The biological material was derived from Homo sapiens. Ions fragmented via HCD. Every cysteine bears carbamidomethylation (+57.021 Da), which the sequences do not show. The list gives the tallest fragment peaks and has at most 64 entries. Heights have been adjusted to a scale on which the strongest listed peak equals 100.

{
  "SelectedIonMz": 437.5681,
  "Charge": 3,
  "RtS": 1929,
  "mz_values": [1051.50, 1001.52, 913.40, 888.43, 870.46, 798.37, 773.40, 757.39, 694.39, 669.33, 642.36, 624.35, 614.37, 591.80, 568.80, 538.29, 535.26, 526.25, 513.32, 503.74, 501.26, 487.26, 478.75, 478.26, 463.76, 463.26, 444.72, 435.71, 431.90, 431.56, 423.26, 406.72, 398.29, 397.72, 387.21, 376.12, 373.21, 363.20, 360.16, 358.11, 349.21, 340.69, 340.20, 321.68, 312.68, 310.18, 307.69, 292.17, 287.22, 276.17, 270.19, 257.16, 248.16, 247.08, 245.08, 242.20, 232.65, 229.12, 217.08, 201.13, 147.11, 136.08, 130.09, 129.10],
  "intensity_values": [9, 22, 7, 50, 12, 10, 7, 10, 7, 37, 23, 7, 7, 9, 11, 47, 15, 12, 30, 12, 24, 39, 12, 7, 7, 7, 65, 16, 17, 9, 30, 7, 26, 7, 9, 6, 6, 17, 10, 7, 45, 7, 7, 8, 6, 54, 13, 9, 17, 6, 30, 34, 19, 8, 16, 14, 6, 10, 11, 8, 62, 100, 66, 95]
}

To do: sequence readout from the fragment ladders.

The precursor at m/z 437.5681, charge 3+, has a neutral mass of 1309.682 Da.

y ladder as read from the C-terminus, with water plus a proton (19.018) as the base:
y1 147.11: +128.09 = K
y2 310.18: +163.07 = Y
y3 423.26: +113.08 = L/I
y4 538.29: +115.03 = D
y5 669.33: +131.04 = M
y6 798.37: +129.04 = E
y7 913.40: +115.03 = D
What remains between the final y ion and the whole peptide (MH+)? 397.29 = a gap, left open

b ladder, starting at 1.007 for a proton, read from the N-terminus:
b2 270.19: +269.18 = a gap, perhaps L/I + R
b3 398.29: +128.10 = K
b4 513.32: +115.03 = D
b5 642.36: +129.04 = E
b6 773.40: +131.04 = M
b7 888.43: +115.03 = D
b8 1001.52: +113.09 = L/I
Last b ion to MH+ minus water: 291.16 = a gap, perhaps K + Y

Result: (269.18 Da)KDEMDLYK, incomplete where a mass is shown. L = Leu or Ile.

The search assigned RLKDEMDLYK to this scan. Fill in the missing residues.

The gap of 269.18 is RL, calculated 269.185.
The whole peptide comes to 1309.670 Da, against 1309.682 measured.

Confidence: very strong
Annotated peaks: 136.08 is imm(Y) | 129.10 is y1-H2O | 130.09 is y1-NH3 | 444.72 is b7++ | 147.11 is y1 | 310.18 is y2 | 888.43 is b7 | 538.29 is y4 | 669.33 is y5 | 257.16 is b4++ | 423.26 is y3 | 270.19 is b2 | 513.32 is b4 | 398.29 is b3 | 501.26 is b8++ | 642.36 is b5 | 1001.52 is b8 | 248.16 is b4-H2O++ | 431.90 is precursor-NH3+++ | 245.08 is internal DE | 435.71 is b7-H2O++ | 242.20 is a2 | 217.08 is internal DE-CO | 229.12 is internal DL | 798.37 is y6 | 360.16 is internal MDL | 387.21 is b6++ | 431.56 is precursor-H2O+++ | 292.17 is y2-H2O | 201.13 is internal DL-CO | 321.68 is b5++ | 247.08 is internal MD | 913.40 is y7 | 773.40 is b6 | 614.37 is a5 | 624.35 is b5-H2O | 358.11 is internal DEM-H2O | 312.68 is b5-H2O++ | 376.12 is internal DEM